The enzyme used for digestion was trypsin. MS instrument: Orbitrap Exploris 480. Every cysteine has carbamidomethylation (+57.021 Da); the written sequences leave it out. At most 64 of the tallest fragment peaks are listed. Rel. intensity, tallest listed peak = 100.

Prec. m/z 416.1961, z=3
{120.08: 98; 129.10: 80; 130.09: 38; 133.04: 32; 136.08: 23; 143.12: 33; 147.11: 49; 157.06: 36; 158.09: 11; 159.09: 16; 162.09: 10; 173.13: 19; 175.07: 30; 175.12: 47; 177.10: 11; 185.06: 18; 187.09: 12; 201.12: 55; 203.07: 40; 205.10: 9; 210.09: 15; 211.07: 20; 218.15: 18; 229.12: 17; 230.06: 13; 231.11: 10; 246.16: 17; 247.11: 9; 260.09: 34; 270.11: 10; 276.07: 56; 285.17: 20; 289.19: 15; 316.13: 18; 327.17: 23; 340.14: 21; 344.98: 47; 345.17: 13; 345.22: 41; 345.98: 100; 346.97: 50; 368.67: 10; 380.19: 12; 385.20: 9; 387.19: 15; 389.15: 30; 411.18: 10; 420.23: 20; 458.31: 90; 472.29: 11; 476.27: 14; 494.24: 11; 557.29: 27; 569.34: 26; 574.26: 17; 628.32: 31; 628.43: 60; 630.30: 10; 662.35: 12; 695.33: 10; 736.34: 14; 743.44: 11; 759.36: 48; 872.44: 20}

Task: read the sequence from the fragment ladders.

The precursor is at m/z 416.1961, its charge is 3+, and its neutral mass is 1245.566 Da.

y-ion series, C-terminus onward, starting at 19.018 (water plus a proton):
y1 147.11: +128.09 = K
y2 218.15: +71.04 = A
y3 289.19: +71.04 = A
y4 420.23: +131.04 = M
y5 557.29: +137.06 = H
y6 628.32: +71.03 = A
y7 759.36: +131.04 = M
y8 872.44: +113.08 = L/I
MH+ minus the last y ion: 374.13 = a gap, left open

The steps fix {374.13}LMAHMAAK, where a mass stands for residues that they leave open. Read L as L or I.

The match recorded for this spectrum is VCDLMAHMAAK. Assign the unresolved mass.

VC[Carbamidomethyl]D accounts for the 374.13 gap (calc. 374.126).
The whole peptide comes to 1245.567 Da, against 1245.566 measured.

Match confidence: near certain, 99%
Annotation: y1+ at 147.11, y2+ at 218.15, y3+ at 289.19, y4+ at 420.23, y5+ at 557.29, y6+ at 628.32, y7+ at 759.36, y7++ at 380.19, y8+ at 872.44, y9++ at 494.24, y10++ at 574.26, y1-H2O+ at 129.10, y1-NH3+ at 130.09, y2-NH3+ at 201.12, int. MAH at 340.14, int. CDL at 389.15, int. AHMA at 411.18, imm. C(cam) at 133.04
Probable second peptide in the scan: SDGLLVAR (2+), giving y1+ at 175.12, b2+ at 203.07, y2+ at 246.16, b3+ at 260.09, y3+ at 345.22, y4+ at 458.31, y7+ at 743.44